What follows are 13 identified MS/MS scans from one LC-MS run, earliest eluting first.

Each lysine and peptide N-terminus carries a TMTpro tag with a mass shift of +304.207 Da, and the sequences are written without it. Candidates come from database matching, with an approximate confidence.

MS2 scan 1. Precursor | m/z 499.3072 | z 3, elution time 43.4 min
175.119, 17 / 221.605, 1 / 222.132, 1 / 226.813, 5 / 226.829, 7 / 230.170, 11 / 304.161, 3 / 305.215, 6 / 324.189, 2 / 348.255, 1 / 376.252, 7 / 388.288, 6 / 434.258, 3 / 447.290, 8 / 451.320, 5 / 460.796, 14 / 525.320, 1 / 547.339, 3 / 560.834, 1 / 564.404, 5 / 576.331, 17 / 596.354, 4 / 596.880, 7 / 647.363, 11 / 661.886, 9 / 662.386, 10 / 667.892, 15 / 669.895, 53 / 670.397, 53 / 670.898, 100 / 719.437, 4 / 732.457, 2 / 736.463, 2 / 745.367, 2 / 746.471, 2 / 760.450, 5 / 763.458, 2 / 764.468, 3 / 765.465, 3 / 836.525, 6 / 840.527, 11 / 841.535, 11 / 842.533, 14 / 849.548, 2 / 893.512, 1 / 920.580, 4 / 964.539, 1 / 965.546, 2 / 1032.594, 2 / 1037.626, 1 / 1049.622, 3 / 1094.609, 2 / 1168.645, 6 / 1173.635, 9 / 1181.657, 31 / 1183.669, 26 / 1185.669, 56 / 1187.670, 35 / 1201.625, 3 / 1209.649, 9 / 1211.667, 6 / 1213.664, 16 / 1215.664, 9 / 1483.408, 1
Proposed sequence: AAEALKER (very strong, 99%)
Formula: C53[13C]14H116N14[15N]4O19; Bond coverage: 7 of 7
Fragment ions: [(576.331, "b3"), (175.119, "y1"), (460.796, "y5++"), (647.363, "b4"), (447.290, "b2"), (376.252, "b1"), (596.880, "b6++"), (305.215, "cleaved tag"), (760.450, "b5"), (719.437, "y3-NH3"), (920.580, "y5"), (1049.622, "y6"), (304.161, "y2"), (736.463, "y3"), (849.548, "y4"), (732.457, "a5"), (1032.594, "y6-NH3"), (348.255, "a1"), (525.320, "y6++"), (560.834, "y7++")]

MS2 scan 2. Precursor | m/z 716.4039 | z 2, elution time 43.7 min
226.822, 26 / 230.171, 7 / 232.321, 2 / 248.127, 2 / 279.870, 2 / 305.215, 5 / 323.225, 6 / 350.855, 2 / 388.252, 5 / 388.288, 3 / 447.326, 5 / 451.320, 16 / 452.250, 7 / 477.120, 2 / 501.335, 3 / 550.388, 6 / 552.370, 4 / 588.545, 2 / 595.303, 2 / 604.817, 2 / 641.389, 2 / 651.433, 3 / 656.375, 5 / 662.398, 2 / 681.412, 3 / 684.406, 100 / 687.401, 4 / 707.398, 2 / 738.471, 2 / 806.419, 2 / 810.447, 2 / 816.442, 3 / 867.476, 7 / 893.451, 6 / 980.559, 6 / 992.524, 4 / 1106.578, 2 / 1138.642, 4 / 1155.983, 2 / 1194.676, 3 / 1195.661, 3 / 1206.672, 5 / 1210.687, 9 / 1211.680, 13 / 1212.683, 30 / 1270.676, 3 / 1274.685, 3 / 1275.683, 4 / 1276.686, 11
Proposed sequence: M[Oxidation]IGEETK (strong, 90%)
Formula: C49[13C]14H108N10[15N]4O20S; Bond coverage: 6 of 6
Fragment ions: [(684.406, "precursor-CH4SO++"), (451.320, "y1"), (452.250, "b1"), (867.476, "y5"), (980.559, "y6"), (305.215, "cleaved tag"), (552.370, "y2"), (687.401, "b4-CH4SO"), (681.412, "y3"), (816.442, "b5-CH4SO"), (501.335, "b2-CH4SO"), (707.398, "precursor-H2O++"), (810.447, "y4")]

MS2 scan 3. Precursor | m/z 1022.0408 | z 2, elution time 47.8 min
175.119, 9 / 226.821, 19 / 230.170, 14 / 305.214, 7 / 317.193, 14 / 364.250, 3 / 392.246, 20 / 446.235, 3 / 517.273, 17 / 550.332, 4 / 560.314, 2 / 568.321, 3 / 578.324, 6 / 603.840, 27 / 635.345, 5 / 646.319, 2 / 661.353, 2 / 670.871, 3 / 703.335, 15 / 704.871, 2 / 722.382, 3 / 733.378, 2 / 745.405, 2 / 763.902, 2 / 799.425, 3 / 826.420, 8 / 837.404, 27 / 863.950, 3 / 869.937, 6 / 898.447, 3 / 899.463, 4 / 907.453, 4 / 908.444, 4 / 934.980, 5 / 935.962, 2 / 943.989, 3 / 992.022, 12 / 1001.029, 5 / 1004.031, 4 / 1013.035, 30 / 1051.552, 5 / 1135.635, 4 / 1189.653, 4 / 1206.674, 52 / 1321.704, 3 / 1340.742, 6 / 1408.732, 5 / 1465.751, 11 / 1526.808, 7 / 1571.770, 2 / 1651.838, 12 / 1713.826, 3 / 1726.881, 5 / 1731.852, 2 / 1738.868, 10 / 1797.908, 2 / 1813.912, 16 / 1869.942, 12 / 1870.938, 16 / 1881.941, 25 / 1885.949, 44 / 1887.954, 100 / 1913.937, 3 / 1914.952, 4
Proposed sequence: SWGSDAKGEAEAAR (very strong, 99%)
Formula: C75[13C]14H141N21[15N]4O29; Bond coverage: 13 of 13
Fragment ions: [(1206.674, "y9"), (1013.035, "precursor-H2O++"), (603.840, "y9++"), (837.404, "b5"), (392.246, "b1"), (517.273, "y5"), (703.335, "y7"), (317.193, "y3"), (1651.838, "y13"), (1465.751, "y12"), (175.119, "y1"), (826.420, "y13++"), (305.214, "cleaved tag"), (1526.808, "b9"), (578.324, "b2"), (1340.742, "b7"), (1726.881, "b11"), (934.980, "b13++"), (1408.732, "y11"), (635.345, "b3"), (1189.653, "y9-NH3"), (1135.635, "y8"), (550.332, "a2"), (899.463, "b12++"), (908.444, "b6"), (1321.704, "y10"), (863.950, "b11++"), (446.235, "y4"), (722.382, "b4"), (364.250, "a1"), (670.871, "b7++"), (568.321, "y8++"), (799.425, "b10++"), (1797.908, "b12"), (661.353, "y10++"), (704.871, "y11++"), (560.314, "b2-H2O"), (733.378, "y12++"), (646.319, "y6"), (763.902, "b9++")]

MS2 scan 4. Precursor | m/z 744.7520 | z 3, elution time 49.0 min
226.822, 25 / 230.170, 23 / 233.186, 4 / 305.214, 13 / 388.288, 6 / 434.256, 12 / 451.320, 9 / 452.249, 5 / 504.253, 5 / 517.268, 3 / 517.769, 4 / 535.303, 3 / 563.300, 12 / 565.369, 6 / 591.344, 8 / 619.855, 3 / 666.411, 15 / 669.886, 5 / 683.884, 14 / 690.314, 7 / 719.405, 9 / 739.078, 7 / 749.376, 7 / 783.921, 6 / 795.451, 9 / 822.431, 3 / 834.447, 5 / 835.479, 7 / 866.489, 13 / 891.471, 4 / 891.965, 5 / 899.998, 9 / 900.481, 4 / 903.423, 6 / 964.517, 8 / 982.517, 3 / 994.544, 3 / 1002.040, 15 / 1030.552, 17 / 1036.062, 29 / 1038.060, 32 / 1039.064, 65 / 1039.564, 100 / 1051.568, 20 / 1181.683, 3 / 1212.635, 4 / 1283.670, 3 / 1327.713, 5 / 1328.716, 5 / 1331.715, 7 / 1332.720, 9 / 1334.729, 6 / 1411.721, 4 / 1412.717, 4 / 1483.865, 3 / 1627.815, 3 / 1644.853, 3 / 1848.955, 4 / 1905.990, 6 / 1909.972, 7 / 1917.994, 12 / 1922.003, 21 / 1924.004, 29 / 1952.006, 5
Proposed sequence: EEWKGQAETNK (very strong, 99%)
Formula: C80[13C]21H161N19[15N]6O30; Bond coverage: 10 of 10
Fragment ions: [(1051.568, "y7"), (666.411, "y3"), (683.884, "b6++"), (305.214, "cleaved tag"), (866.489, "y5"), (563.300, "b2"), (434.256, "b1"), (451.320, "y1"), (795.451, "y4"), (719.405, "b7++"), (899.998, "y10++"), (591.344, "b4++"), (835.479, "y9++"), (739.078, "precursor-NH3+++"), (749.376, "b3"), (565.369, "y2"), (783.921, "b8++"), (891.965, "b10++ isotope"), (834.447, "b9++"), (891.471, "b10++"), (517.769, "y7-NH3++"), (619.855, "b5++"), (1181.683, "b4"), (994.544, "y6"), (535.303, "a2"), (1483.865, "y8")]

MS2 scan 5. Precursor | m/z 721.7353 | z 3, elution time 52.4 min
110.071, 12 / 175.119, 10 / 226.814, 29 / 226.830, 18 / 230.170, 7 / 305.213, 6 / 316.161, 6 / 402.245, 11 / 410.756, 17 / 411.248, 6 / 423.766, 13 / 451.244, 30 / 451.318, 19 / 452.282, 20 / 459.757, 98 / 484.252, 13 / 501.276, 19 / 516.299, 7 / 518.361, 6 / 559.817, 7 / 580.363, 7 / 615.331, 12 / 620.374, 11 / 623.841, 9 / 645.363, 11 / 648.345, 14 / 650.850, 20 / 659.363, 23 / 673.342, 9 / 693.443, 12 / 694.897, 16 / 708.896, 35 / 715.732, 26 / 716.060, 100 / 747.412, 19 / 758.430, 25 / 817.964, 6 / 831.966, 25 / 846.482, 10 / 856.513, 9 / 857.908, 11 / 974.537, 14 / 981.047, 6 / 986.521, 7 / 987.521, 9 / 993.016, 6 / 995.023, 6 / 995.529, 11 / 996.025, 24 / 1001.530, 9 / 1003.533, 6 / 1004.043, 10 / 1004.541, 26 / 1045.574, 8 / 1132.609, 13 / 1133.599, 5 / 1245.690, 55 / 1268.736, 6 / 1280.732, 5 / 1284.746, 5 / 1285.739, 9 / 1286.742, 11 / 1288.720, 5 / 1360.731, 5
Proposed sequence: RRGEDISAGAVVFPAGTR (very strong, 99%)
Formula: C87[13C]7H156N28[15N]2O28; Bond coverage: 11 of 17
Fragment ions: [(716.060, "precursor-NH3+++"), (459.757, "b5++"), (1245.690, "y13"), (708.896, "b11++"), (451.244, "b5-NH3++"), (715.732, "precursor-H2O+++"), (831.966, "b13++"), (758.430, "b12++"), (659.363, "b10++"), (650.850, "b10-NH3++"), (501.276, "y5"), (747.412, "y7"), (648.345, "y6"), (974.537, "y10"), (484.252, "y5-NH3"), (1132.609, "y12"), (615.331, "b9-NH3++"), (402.245, "b4++"), (846.482, "y8"), (175.119, "y1"), (623.841, "b9++"), (1045.574, "y11"), (516.299, "b6++"), (559.817, "b7++"), (316.161, "y3-NH3"), (305.213, "cleaved tag"), (1360.731, "y14")]

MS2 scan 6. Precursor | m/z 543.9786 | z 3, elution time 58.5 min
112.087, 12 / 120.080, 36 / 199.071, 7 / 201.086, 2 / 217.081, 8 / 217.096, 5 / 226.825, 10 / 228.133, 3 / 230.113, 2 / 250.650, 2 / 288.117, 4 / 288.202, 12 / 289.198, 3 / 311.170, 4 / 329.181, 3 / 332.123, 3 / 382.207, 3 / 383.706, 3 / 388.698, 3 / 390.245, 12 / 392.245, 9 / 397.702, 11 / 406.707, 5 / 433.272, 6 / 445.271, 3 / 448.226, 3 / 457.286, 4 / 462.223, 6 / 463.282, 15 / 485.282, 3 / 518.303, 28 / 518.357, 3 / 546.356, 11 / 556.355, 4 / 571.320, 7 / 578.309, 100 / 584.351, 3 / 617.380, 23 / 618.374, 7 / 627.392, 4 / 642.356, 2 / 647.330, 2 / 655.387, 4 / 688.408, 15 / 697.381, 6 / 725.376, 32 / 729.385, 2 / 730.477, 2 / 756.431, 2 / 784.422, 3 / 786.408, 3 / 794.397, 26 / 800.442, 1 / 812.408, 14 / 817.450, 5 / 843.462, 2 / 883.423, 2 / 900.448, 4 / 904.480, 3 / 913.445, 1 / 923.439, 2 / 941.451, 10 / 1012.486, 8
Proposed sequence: AGIAINGSAPADIR (strong, 90%)
Formula: C64[13C]7H121N19[15N]2O22; Bond coverage: 8 of 13
Fragment ions: [(288.202, "y2"), (112.087, "immonium R-NH3"), (546.356, "b3"), (571.320, "y5"), (433.272, "b2"), (900.448, "y9"), (786.408, "y8"), (518.357, "a3"), (730.477, "b5"), (642.356, "y6"), (729.385, "y7"), (883.423, "y9-NH3")]

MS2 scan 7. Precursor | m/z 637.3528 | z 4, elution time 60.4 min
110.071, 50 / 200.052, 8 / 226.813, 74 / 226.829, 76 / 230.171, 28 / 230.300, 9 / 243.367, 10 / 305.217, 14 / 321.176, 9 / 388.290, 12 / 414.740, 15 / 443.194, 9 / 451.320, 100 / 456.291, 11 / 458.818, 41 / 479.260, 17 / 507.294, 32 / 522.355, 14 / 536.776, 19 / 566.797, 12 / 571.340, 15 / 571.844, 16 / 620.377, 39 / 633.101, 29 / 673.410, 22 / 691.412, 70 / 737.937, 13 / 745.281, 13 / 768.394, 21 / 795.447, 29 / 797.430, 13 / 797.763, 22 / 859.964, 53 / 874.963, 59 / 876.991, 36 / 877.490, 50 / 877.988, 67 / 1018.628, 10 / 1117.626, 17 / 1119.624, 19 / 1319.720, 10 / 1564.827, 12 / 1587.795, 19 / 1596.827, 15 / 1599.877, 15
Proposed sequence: MALAHEDESGIGDKPLVR (strong, 90%)
Formula: C98[13C]14H186N26[15N]4O34S; Bond coverage: 8 of 17
Fragment ions: [(691.412, "b4"), (859.964, "y13++"), (110.071, "immonium H"), (458.818, "y5++"), (620.377, "b3"), (507.294, "b2"), (795.447, "y12++"), (633.101, "precursor-NH3++++"), (673.410, "y10++"), (536.776, "b7++"), (479.260, "b6++"), (414.740, "b5++"), (305.217, "cleaved tag"), (737.937, "y11++")]

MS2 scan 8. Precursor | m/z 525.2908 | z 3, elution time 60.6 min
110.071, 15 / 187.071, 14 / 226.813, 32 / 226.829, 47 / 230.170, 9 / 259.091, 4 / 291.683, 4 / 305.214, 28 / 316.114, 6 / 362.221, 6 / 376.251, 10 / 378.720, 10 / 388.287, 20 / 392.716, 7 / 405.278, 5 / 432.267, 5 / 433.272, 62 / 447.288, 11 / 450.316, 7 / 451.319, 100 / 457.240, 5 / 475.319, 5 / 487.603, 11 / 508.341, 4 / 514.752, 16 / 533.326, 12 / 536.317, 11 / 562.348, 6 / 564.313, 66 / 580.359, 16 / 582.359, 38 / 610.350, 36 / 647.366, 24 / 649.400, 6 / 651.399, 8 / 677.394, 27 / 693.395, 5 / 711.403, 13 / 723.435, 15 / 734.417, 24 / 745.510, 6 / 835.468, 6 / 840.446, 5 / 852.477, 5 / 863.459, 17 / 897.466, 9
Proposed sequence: QMLGEEMK (very strong, 99%)
Formula: C55[13C]14H118N12[15N]4O20S2; Bond coverage: 7 of 7
Fragment ions: [(451.319, "y1"), (564.313, "b2"), (433.272, "b1"), (582.359, "y2"), (305.214, "cleaved tag"), (677.394, "b3"), (734.417, "b4"), (863.459, "b5"), (187.071, "GE internal"), (711.403, "y3"), (536.317, "a2"), (897.466, "y5"), (316.114, "GEE internal"), (649.400, "a3"), (835.468, "a5"), (693.395, "y3-H2O"), (840.446, "y4"), (405.278, "a1"), (291.683, "y2++"), (259.091, "EE internal")]

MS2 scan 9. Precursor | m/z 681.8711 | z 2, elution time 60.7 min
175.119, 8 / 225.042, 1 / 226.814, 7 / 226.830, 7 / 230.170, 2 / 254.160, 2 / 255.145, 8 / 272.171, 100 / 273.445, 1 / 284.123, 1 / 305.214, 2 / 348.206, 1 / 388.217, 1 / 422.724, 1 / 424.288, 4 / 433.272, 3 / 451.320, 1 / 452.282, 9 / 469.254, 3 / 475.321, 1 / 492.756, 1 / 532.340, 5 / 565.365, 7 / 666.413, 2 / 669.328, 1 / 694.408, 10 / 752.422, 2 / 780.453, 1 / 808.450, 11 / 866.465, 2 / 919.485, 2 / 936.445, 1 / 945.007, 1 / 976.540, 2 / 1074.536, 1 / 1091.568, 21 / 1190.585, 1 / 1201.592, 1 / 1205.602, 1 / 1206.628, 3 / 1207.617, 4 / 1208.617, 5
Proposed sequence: FLENPADPR (very strong, 99%)
Formula: C55[13C]7H96N14[15N]2O18; Bond coverage: 7 of 8
Fragment ions: [(272.171, "y2"), (1091.568, "b7"), (808.450, "b4"), (694.408, "b3"), (452.282, "b1"), (175.119, "y1"), (255.145, "y2-NH3"), (565.365, "b2"), (424.288, "a1"), (976.540, "b6"), (666.413, "a3"), (254.160, "y2-H2O"), (305.214, "cleaved tag"), (780.453, "a4"), (284.123, "PAD internal"), (669.328, "y6"), (1074.536, "b7-NH3")]

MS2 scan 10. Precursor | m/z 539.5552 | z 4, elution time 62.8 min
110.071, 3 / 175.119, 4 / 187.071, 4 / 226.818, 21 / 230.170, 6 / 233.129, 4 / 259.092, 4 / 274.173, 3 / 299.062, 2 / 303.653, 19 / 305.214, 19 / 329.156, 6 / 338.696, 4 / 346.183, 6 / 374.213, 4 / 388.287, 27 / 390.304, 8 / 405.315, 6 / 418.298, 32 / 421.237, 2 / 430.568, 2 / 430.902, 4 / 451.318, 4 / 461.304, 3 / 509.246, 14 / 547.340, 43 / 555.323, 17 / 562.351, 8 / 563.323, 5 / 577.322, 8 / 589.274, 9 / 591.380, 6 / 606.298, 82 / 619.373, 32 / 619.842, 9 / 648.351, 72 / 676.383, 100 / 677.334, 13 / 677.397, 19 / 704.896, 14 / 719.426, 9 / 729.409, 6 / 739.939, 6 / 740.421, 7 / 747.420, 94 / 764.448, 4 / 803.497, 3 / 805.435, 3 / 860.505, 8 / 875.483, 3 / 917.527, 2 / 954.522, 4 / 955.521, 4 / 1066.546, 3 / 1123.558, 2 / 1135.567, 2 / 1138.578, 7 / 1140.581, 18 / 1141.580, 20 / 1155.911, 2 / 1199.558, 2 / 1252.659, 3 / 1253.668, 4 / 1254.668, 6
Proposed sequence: IEEALGEKAPYNGR (very strong, 99%)
Formula: C83[13C]14H157N21[15N]4O29; Bond coverage: 12 of 13
Fragment ions: [(676.383, "b3"), (747.420, "b4"), (606.298, "y5"), (648.351, "y9++"), (547.340, "b2"), (418.298, "b1"), (619.373, "GEK internal"), (305.214, "cleaved tag"), (303.653, "y5++"), (555.323, "y7++"), (704.896, "y10++"), (509.246, "y4"), (677.334, "y6"), (719.426, "a4"), (619.842, "y8++"), (589.274, "y5-NH3"), (562.351, "EK internal"), (860.505, "b5"), (390.304, "a1"), (740.421, "y11++"), (346.183, "y3"), (739.939, "b8++"), (729.409, "b4-H2O"), (329.156, "y3-NH3"), (259.092, "EE internal"), (175.119, "y1"), (187.071, "GE internal"), (917.527, "b6")]

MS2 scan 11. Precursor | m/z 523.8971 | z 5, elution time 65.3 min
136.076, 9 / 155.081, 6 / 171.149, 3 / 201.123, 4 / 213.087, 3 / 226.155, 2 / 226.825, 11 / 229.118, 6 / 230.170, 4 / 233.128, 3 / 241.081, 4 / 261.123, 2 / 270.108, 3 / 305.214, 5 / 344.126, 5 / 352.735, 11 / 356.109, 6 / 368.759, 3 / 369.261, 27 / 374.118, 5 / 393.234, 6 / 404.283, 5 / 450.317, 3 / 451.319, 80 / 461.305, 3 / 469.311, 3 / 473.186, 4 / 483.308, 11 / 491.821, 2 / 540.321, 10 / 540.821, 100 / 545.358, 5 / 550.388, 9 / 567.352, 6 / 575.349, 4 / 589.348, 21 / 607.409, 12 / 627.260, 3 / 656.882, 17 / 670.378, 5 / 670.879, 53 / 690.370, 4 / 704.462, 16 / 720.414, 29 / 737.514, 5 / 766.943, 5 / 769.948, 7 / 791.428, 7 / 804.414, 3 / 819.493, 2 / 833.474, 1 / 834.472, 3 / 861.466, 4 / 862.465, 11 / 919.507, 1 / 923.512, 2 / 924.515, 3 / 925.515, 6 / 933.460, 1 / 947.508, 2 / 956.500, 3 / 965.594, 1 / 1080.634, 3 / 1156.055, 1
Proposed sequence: KPMDPYVVEEDPGVK (very strong, 99%)
Formula: C100[13C]21H194N20[15N]6O34S; Bond coverage: 13 of 14
Fragment ions: [(540.821, "b4++"), (451.319, "y1"), (670.879, "b6++"), (720.414, "b7++"), (369.261, "b1++"), (589.348, "b5++"), (704.462, "y4"), (607.409, "y3"), (352.735, "y4++"), (483.308, "b3++"), (550.388, "y2"), (136.076, "immonium Y"), (769.948, "b8++"), (356.109, "EED-H2O internal"), (155.081, "PG internal"), (229.118, "VE internal"), (737.514, "b1"), (305.214, "cleaved tag"), (344.126, "PMD internal"), (374.118, "EED internal"), (201.123, "VE-CO internal"), (473.186, "VEED internal"), (834.472, "b9++"), (213.087, "DP internal"), (233.128, "PY-CO internal"), (956.500, "b11++"), (1080.634, "b4"), (270.108, "DPG internal"), (261.123, "PY internal"), (819.493, "y5")]

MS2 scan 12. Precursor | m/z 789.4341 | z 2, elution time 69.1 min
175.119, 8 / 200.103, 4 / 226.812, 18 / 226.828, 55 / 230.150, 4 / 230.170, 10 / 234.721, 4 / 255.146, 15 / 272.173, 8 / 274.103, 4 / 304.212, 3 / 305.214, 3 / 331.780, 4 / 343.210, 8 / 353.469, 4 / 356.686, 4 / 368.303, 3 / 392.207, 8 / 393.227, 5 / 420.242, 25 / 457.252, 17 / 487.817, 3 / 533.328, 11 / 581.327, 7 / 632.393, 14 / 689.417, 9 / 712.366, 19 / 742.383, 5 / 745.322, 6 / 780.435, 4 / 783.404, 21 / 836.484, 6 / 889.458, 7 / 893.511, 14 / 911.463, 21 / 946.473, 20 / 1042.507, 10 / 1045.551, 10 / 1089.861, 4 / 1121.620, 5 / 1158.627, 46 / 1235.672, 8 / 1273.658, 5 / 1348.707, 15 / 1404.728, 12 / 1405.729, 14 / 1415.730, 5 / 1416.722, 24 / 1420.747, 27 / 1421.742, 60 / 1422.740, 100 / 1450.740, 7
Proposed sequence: DLVGFGVENAPR (very strong, 99%)
Formula: C64[13C]7H113N17[15N]2O21; Bond coverage: 10 of 11
Fragment ions: [(1158.627, "y11"), (420.242, "b1"), (946.473, "y9"), (457.252, "y4"), (255.146, "y2-NH3"), (893.511, "b6"), (632.393, "b3"), (533.328, "b2"), (1045.551, "y10"), (689.417, "b4"), (1235.672, "b9"), (175.119, "y1"), (343.210, "y3"), (272.173, "y2"), (889.458, "y8"), (836.484, "b5"), (1121.620, "b8"), (742.383, "y7"), (780.435, "precursor-H2O++"), (305.214, "cleaved tag")]
Probably mixed in: FEMAQMTGSTGD (2+), giving b2 581.327, b3 712.366, b4 783.404, b5 911.463, b6 1042.507

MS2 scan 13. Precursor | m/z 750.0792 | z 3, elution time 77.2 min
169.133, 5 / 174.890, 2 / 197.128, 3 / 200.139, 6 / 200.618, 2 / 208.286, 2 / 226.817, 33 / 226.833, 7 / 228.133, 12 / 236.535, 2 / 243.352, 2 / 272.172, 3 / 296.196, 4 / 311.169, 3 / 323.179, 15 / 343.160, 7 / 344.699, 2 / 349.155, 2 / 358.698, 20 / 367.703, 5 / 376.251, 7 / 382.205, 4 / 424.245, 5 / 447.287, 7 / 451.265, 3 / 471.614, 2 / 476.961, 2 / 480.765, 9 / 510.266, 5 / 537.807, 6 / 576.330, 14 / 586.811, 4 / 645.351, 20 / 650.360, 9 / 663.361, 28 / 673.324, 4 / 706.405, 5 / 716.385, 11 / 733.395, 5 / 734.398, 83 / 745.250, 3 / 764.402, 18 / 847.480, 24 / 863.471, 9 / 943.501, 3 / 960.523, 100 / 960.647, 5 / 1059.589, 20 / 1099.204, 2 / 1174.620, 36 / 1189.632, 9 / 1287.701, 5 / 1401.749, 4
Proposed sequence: AAESALNIDVPVNAQYIR (very strong, 99%)
Formula: C93[13C]7H163N25[15N]2O31; Bond coverage: 14 of 17
Fragment ions: [(960.523, "y8"), (734.398, "b5"), (1174.620, "y10"), (663.361, "b4"), (847.480, "b6"), (645.351, "b4-H2O"), (1059.589, "y9"), (764.402, "y6"), (576.330, "b3"), (228.133, "LN internal"), (716.385, "b5-H2O"), (1189.632, "b9"), (480.765, "y8++"), (863.471, "y7"), (650.360, "y5"), (343.160, "NID internal"), (447.287, "b2"), (376.251, "b1"), (200.139, "LN-CO internal"), (1287.701, "y11"), (706.405, "a5"), (510.266, "PVNAQ internal"), (169.133, "VP-CO internal"), (382.205, "PVNA internal"), (1401.749, "y12"), (673.324, "PVNAQY internal"), (296.196, "VPV internal"), (311.169, "PVN internal"), (451.265, "y3"), (197.128, "VP internal")]

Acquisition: The proteins underwent trypsin digestion. The instrument used was Orbitrap Fusion Lumos.